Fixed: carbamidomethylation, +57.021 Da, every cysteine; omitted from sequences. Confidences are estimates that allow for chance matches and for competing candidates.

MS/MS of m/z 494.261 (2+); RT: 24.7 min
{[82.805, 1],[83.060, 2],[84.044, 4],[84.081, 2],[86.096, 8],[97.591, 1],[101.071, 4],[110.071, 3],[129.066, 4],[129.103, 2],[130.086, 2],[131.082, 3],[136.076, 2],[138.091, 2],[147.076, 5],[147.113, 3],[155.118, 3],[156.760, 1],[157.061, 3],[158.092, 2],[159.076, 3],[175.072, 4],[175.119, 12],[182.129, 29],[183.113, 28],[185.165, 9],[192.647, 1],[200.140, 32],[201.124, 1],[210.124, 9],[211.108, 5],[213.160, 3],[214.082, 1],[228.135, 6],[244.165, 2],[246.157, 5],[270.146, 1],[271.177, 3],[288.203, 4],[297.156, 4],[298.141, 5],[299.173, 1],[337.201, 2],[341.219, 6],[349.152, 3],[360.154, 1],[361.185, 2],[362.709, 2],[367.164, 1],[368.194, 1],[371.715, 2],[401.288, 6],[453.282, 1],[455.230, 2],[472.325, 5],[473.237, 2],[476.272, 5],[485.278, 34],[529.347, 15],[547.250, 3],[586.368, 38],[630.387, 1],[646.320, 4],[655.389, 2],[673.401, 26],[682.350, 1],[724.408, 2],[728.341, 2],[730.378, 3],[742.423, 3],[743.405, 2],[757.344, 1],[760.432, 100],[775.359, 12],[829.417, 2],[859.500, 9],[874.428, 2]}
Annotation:
ion	m/z
y1+ +R	175.119
y2+ +A	246.157
y3+ +D	361.185
y5+ +AD	547.250
y6+ +V	646.320
y7+ +E	775.359
y8+ +V	874.428
b2+ +LV	213.160
y1-NH3+	158.092
y7-H2O+	757.344
a2+	185.165
Imm-E-H2O	84.044
Imm-L/I	86.096
Best candidate: LVEVADDAR - 0.90
Backbone bonds with an ion: 7 of 8; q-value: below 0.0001; Protein: mannosyl-oligosaccharide glucosidase (TGME49_242020, S8GPY2); Residues: 745-753; Taxon: Toxoplasma gondii

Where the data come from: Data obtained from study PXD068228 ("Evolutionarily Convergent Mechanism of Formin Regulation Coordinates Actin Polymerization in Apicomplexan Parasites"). Sample from Toxoplasma gondii ME49. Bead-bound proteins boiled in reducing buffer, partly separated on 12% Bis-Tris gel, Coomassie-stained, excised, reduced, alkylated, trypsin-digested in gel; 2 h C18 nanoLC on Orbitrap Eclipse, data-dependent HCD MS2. Experimental condition: strain: ME49; extract: in-gel tryptic digest. Digestion: trypsin. Spectra were acquired on Orbitrap Eclipse.